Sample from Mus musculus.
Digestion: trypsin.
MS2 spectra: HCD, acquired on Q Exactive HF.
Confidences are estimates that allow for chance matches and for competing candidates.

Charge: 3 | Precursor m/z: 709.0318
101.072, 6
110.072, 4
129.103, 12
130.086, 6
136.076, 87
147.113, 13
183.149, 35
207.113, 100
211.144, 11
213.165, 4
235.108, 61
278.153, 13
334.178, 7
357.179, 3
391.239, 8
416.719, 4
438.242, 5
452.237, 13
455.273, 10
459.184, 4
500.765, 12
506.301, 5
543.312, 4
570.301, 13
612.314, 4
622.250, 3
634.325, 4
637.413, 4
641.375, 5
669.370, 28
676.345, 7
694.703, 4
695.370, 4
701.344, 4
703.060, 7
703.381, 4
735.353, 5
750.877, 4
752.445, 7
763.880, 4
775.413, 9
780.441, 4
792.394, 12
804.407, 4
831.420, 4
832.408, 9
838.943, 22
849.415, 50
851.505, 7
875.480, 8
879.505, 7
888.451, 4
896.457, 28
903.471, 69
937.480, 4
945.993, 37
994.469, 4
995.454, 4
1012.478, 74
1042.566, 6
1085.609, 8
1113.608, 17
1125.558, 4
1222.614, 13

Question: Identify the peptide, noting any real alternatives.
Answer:
* AYVDARVQPIYGGTNEIMK | very strong

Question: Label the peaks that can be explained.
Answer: 207.113: a2, 136.076: imm Y, 1012.478: y9, 903.471: b8, 235.108: b2, 849.415: y8, 945.993: y17^2, 183.149: int. PI-CO, 896.457: y16^2, 838.943: y15^2, 1113.608: b10, 452.237: b8^2, 278.153: y2, 147.113: y1, 1222.614: y11, 792.394: y7, 500.765: b9^2, 129.103: y1-H2O, 211.144: int. PI, 455.273: int. ARVQ, 775.413: b7, 875.480: a8, 391.239: y3, 1085.609: a10, 676.345: b6, 334.178: b3, 101.072: imm Q, 130.086: y1-NH3, 634.325: y5, 1125.558: y10, 995.454: y9-NH3, 937.480: y17-NH3^2, 994.469: y9-H2O, 357.179: int. NEI

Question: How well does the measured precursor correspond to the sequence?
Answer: The mass error is +2.9 ppm, as the calculated m/z is 709.0297.

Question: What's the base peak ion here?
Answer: m/z 207.113 = a2; the first 2 residues (AY), charge 1+, minus CO.